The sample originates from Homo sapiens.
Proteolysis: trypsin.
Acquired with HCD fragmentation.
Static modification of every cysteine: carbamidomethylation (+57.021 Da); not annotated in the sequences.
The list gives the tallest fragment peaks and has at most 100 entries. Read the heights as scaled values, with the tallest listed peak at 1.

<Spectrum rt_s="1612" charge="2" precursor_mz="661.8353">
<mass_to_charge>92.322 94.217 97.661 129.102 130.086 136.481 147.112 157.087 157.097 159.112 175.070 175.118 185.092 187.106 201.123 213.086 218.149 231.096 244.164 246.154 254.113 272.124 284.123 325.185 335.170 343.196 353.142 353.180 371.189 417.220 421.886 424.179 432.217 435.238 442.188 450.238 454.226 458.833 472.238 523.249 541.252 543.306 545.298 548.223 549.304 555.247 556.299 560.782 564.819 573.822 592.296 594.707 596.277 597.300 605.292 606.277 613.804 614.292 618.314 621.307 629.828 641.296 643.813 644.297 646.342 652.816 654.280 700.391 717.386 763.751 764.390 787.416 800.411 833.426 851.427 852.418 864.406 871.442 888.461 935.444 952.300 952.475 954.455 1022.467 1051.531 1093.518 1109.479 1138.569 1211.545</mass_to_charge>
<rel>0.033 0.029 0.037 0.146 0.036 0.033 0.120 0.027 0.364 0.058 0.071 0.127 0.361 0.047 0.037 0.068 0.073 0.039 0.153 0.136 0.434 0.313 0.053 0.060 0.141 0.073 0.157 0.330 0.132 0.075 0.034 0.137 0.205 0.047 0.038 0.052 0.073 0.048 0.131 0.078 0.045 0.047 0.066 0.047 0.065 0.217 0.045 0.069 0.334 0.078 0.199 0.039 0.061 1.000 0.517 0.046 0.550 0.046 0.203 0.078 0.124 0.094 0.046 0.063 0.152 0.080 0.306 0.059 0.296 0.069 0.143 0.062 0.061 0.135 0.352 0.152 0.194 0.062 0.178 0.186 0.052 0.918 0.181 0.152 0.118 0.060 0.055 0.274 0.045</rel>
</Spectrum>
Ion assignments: 129.102 (y1-H2O), 130.086 (y1-NH3), 147.112 (y1), 157.097 (a2), 185.092 (b2), 201.123 (y2-NH3), 218.149 (y2), 254.113 (b3-H2O), 272.124 (b3), 343.196 (a4), 353.180 (b4-H2O), 371.189 (b4), 417.220 (y8-H2O^2+), 454.226 (b5-H2O), 472.238 (b5), 541.252 (b6-H2O), 549.304 (y5), 560.782 (y11-H2O^2+), 618.314 (y12^2+), 629.828 (precursor-CH4SO^2+), 764.390 (y7), 833.426 (y8-H2O), 851.427 (y8), 935.444 (y9-NH3), 952.475 (y9), 1051.531 (y10), 1138.569 (y11)
Sequence: SPSVTSSQAM[Oxidation]LAK [0.99]
Chemical formula: C54H95N15O21S; Calculated mass: 1321.6548 Da; Explained intensity: 41%; Bonds covered: 9 of 12; Protein: Zinc finger protein 280D (ZNF280D, Q6N043); Residues: 211-223; Order not fixed by the main ion series: S7-Q8, A9-L11